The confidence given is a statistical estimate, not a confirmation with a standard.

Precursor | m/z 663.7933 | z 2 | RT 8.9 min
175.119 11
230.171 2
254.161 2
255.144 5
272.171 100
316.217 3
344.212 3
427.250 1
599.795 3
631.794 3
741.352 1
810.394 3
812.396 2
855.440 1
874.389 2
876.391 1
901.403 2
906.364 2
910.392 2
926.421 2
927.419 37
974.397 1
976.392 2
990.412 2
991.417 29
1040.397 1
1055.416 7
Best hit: (tmt)-NM(ox)M(ox)C(cam)AADPR
Certainty: 90%
Formula: C48[13C]4H88N15[15N]O18S3
Calculated mass: 1325.5729 Da
Share of listed intensity explained: 73%
Cleavages seen: 3 of 8
Order not fixed by the main ion series: M2-D7
What each peak is:
175.119 11 y_1
230.171 2 tag ion
254.161 2 y_2-H2O
255.144 5 y_2-NH3
272.171 100 y_2
316.217 3 a_1
344.212 3 b_1
427.250 1 b_2-CH4SO
599.795 3 unassigned
631.794 3 prec-CH4SO(2+)
741.352 1 unassigned
810.394 3 unassigned
812.396 2 unassigned
855.440 1 unassigned
874.389 2 unassigned
876.391 1 b_6-CH4SO
901.403 2 unassigned
906.364 2 unassigned
910.392 2 unassigned
926.421 2 unassigned
927.419 37 unassigned
974.397 1 unassigned
976.392 2 unassigned
990.412 2 unassigned
991.417 29 b_7-CH4SO
1040.397 1 unassigned
1055.416 7 b_7

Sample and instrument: Taxonomy: Arabidopsis thaliana. Experimental condition: material: seedling. Protease for the digest: trypsin. For these measurements the instrument was Q Exactive and fragmentation was done by HCD.